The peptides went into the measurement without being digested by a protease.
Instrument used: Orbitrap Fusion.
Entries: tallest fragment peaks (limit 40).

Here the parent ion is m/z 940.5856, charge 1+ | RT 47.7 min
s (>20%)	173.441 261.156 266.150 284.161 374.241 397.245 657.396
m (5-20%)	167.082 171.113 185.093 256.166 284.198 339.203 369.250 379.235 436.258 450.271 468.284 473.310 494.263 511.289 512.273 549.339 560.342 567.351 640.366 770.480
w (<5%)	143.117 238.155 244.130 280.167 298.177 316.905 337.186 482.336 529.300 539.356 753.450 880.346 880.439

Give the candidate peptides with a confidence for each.
AVLPSVLNK - 0.99

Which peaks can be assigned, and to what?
{"143.117": "a2", "167.082": "PS-H2O internal", "171.113": "b2", "185.093": "PS internal", "261.156": "y2", "266.150": "PSV-H2O internal", "280.167": "LPS-H2O internal", "284.161": "PSV internal", "284.198": "b3", "298.177": "LPS internal", "374.241": "y3", "397.245": "VLPS internal", "450.271": "b5-H2O", "468.284": "b5", "473.310": "y4", "511.289": "PSVLN internal", "539.356": "a6", "549.339": "b6-H2O", "560.342": "y5", "567.351": "b6", "640.366": "y6-NH3", "657.396": "y6", "753.450": "y7-NH3", "770.480": "y7"}